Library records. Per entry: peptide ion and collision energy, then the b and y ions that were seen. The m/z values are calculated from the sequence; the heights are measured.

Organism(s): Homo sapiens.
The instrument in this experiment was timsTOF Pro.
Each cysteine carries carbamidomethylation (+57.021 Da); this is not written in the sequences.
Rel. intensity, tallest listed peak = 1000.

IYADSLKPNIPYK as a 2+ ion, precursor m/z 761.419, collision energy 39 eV
277.155 ... 306 b2
310.176 ... 163 y2
348.192 ... 383 b3
407.229 ... 1000 y3
463.219 ... 352 b4
520.313 ... 56 y4
550.251 ... 413 b5
634.356 ... 51 y5
663.335 ... 296 b6
731.409 ... 592 y6
791.430 ... 143 b7
859.504 ... 424 y7
972.588 ... 51 y8
1002.525 ... 235 b9
1059.620 ... 245 y9
1115.609 ... 204 b10
1174.647 ... 148 y10
1245.684 ... 122 y11

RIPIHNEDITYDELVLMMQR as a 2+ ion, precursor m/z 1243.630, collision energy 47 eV
480.329 ... 639 b4
617.388 ... 333 b5
860.474 ... 1000 b7
975.501 ... 278 b8
1019.538 ... 306 y8
1467.723 ... 361 b12
1511.760 ... 306 y12

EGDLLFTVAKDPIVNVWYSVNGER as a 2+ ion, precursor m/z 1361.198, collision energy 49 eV
302.098 ... 1000 b3
661.326 ... 155 y6
675.335 ... 298 b6
824.390 ... 119 y7
1010.469 ... 143 y8
1074.583 ... 119 b10
1532.786 ... 536 y13

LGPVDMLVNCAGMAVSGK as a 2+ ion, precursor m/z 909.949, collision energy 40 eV
291.166 ... 906 y3
367.234 ... 438 b4
390.235 ... 375 y4
461.272 ... 229 y5
482.261 ... 1000 b5
592.312 ... 219 y6
613.301 ... 781 b6
649.334 ... 594 y7
720.371 ... 531 y8
726.385 ... 240 b7
825.454 ... 781 b8
880.402 ... 115 y9
994.444 ... 646 y10
1093.513 ... 260 y11
1206.597 ... 125 y12
1337.637 ... 292 y13
1452.664 ... 208 y14
1551.733 ... 271 y15

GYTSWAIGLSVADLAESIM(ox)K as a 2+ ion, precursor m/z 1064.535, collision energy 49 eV
294.148 ... 659 y2
322.140 ... 281 b3
409.172 ... 500 b4
494.264 ... 1000 y4
595.251 ... 256 b5
623.307 ... 598 y5
666.288 ... 329 b6
694.344 ... 561 y6
779.372 ... 305 b7
807.428 ... 671 y7
836.394 ... 293 b8
922.455 ... 268 y8
949.478 ... 463 b9
993.492 ... 256 y9
1092.561 ... 524 y10
1179.593 ... 122 y11
1292.677 ... 268 y12
1349.698 ... 159 y13
1462.782 ... 122 y14

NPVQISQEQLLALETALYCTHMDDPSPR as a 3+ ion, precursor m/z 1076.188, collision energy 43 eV
212.103 ... 297 b2
311.171 ... 1000 b3
439.230 ... 352 b4
456.257 ... 989 y4
552.314 ... 110 b5
571.283 ... 319 y5
639.346 ... 659 b6
767.405 ... 253 b7
817.351 ... 242 y7
896.447 ... 121 b8
953.427 ... 561 y16²⁺
988.946 ... 406 y17²⁺
1045.488 ... 527 y18²⁺
1055.458 ... 428 y9
1166.059 ... 637 y20²⁺
1215.488 ... 428 y10
1230.580 ... 110 y21²⁺
1250.674 ... 461 b11
1271.127 ... 110 b22²⁺
1328.641 ... 242 b23²⁺
1338.126 ... 747 y23²⁺
1394.668 ... 110 y24²⁺

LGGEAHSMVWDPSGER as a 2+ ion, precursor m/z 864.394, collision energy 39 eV
545.268 ... 1000 y5
565.273 ... 127 b6
652.305 ... 98 b7
660.295 ... 598 y6
783.345 ... 235 b8
846.374 ... 529 y7
882.414 ... 608 b9
945.442 ... 196 y8
1163.515 ... 412 y10
1183.520 ... 108 b11

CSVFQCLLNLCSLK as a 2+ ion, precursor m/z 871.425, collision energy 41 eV
248.070 ... 165 b2
260.197 ... 506 y2
347.138 ... 291 b3
347.229 ... 456 y3
494.207 ... 430 b4
507.260 ... 430 y4
620.344 ... 127 y5
622.265 ... 342 b5
734.387 ... 279 y6
782.296 ... 342 b6
847.471 ... 1000 y7
960.555 ... 316 y8

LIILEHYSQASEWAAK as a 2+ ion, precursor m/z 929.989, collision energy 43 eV
218.150 ... 602 y2
227.175 ... 711 b2
289.187 ... 570 y3
340.259 ... 430 b3
453.344 ... 1000 b4
475.266 ... 547 y4
582.386 ... 367 b5
604.309 ... 398 y5
691.341 ... 664 y6
719.445 ... 133 b6
762.378 ... 281 y7
882.508 ... 164 b7
890.437 ... 375 y8
977.469 ... 531 y9
1140.532 ... 86 y10
1168.636 ... 94 b10
1384.711 ... 78 b12
1406.634 ... 398 y12

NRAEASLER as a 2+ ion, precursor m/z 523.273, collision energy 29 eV
271.151 ... 218 b2
304.162 ... 396 y2
417.246 ... 207 y3
471.231 ... 178 b4
504.278 ... 362 y4
542.268 ... 178 b5
575.315 ... 356 y5
629.300 ... 362 b6
704.357 ... 828 y6
742.384 ... 471 b7
775.394 ... 1000 y7
871.427 ... 345 b8

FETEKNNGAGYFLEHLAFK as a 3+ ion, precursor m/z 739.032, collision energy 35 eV
277.118 ... 335 b2
294.181 ... 128 y2
365.218 ... 262 y3
372.706 ... 61 y6²⁺
375.177 ... 372 b6²⁺
378.166 ... 1000 b3
432.198 ... 128 b7²⁺
478.302 ... 274 y4
502.782 ... 305 y8²⁺
507.209 ... 561 b4
524.738 ... 165 b10²⁺
584.313 ... 232 y9²⁺
606.270 ... 604 b11²⁺
612.824 ... 500 y10²⁺
615.361 ... 408 y5
736.346 ... 433 b13²⁺
744.404 ... 219 y6
854.944 ... 366 y15²⁺
857.488 ... 61 y7
863.389 ... 140 b7
869.397 ... 439 b15²⁺
925.939 ... 189 b16²⁺
961.458 ... 201 b17²⁺
969.989 ... 506 y17²⁺
991.448 ... 73 b9
1004.556 ... 348 y8
1034.510 ... 433 y18²⁺
1034.992 ... 281 b18²⁺
1048.469 ... 61 b10
1211.533 ... 354 b11
1224.641 ... 134 y10
1352.700 ... 128 y12
1471.685 ... 128 b13

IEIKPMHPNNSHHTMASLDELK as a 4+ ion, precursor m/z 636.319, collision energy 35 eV
243.134 ... 852 b2
260.197 ... 622 y2
309.179 ... 135 y5²⁺
389.239 ... 541 y3
484.313 ... 459 b4
504.258 ... 622 y9²⁺
504.266 ... 595 y4
572.787 ... 824 y10²⁺
581.366 ... 1000 b5
617.350 ... 581 y5
631.322 ... 446 b11²⁺
699.851 ... 541 b12²⁺
704.383 ... 378 y6
775.420 ... 554 y7
798.875 ... 487 y14²⁺
847.402 ... 351 y15²⁺
849.465 ... 270 b7
906.460 ... 311 y8
915.931 ... 865 y16²⁺
981.451 ... 351 y17²⁺
1007.508 ... 392 y9
1029.978 ... 567 y18²⁺
1261.636 ... 176 b11